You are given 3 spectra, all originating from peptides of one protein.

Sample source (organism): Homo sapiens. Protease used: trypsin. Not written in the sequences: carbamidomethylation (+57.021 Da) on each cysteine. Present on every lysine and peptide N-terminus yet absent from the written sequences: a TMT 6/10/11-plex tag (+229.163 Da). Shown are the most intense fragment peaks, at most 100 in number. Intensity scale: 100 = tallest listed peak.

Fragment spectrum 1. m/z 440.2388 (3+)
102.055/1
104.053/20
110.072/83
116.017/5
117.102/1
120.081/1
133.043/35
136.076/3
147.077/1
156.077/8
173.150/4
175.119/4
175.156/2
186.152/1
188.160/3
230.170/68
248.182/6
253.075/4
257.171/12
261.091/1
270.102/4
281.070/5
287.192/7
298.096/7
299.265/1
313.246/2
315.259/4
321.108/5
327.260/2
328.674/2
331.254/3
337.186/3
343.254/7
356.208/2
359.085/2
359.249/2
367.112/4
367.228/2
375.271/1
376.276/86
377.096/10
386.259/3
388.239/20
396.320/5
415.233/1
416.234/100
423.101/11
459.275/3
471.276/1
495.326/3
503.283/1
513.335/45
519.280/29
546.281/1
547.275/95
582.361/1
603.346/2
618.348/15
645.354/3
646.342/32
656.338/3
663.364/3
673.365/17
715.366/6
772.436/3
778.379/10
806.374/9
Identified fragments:
| m/z | ion |
|---|---|
| 376.276 | y1 +K |
| 513.335 | y2 +H |
| 257.171 | y2(2+) |
| 673.365 | y3 +C |
| 337.186 | y3(2+) |
| 772.436 | y4 +V |
| 287.192 | b1 +G |
| 416.234 | b2 +E |
| 547.275 | b3 +M |
| 646.342 | b4 +V |
| 806.374 | b5 +C |
| 359.249 | y1-NH3 |
| 495.326 | y2-H2O |
| 656.338 | y3-NH3 |
| 328.674 | y3-NH3(2+) |
| 388.239 | a2 |
| 519.280 | a3 |
| 618.348 | a4 |
| 778.379 | a5 |
| 261.091 | int EM |
| 270.102 | int CH-CO |
| 298.096 | int CH |
| 102.055 | imm(E) |
| 104.053 | imm(M) |
| 110.072 | imm(H) |
| 133.043 | imm(C(cam)) |
| 230.170 | intact tag |
Candidate: GEMVCHK
Probability: 99%
Could also be: nothing close

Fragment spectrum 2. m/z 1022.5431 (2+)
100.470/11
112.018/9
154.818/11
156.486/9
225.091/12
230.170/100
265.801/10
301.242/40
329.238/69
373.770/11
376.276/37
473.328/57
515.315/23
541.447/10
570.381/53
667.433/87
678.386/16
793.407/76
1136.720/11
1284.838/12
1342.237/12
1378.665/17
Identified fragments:
| m/z | ion |
|---|---|
| 376.276 | y1 +K |
| 473.328 | y2 +P |
| 570.381 | y3 +P |
| 667.433 | y4 +P |
| 329.238 | b1 +V |
| 515.315 | b2 +W |
| 678.386 | b3 +Y |
| 793.407 | b4 +D |
| 301.242 | a1 |
| 230.170 | intact tag |
Candidate: VWYDPSEAEAPPPK
Probability: 99%
Could also be: nothing close

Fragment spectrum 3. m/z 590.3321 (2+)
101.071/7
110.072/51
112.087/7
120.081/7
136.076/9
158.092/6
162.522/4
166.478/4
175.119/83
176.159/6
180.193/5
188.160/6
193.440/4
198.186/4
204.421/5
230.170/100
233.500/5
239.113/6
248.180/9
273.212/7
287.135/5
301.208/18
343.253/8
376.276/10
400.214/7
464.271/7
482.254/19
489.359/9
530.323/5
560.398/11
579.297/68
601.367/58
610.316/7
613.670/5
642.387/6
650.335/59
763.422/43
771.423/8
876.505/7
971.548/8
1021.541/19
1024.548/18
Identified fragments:
| m/z | ion |
|---|---|
| 175.119 | y1 +R |
| 601.367 | y5 |
| 301.208 | b1 +A |
| 464.271 | b2 +Y |
| 579.297 | b3 +D |
| 650.335 | b4 +A |
| 763.422 | b5 +I |
| 876.505 | b6 +L |
| 158.092 | y1-NH3 |
| 287.135 | y2-NH3 |
| 273.212 | a1 |
| 112.087 | imm(R-NH3) |
| 136.076 | imm(Y) |
| 230.170 | intact tag |
Candidate: AYDAILER
Probability: 99%
Could also be: nothing close

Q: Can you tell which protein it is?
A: Mitogen-activated protein kinase 8 (MAPK8, P45983).

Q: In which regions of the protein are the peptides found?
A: AYDAILER (43-50), GEMVCHK (216-222), VWYDPSEAEAPPPK (323-336).

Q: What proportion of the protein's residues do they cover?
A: 7% of the sequence (29 out of 427 residues).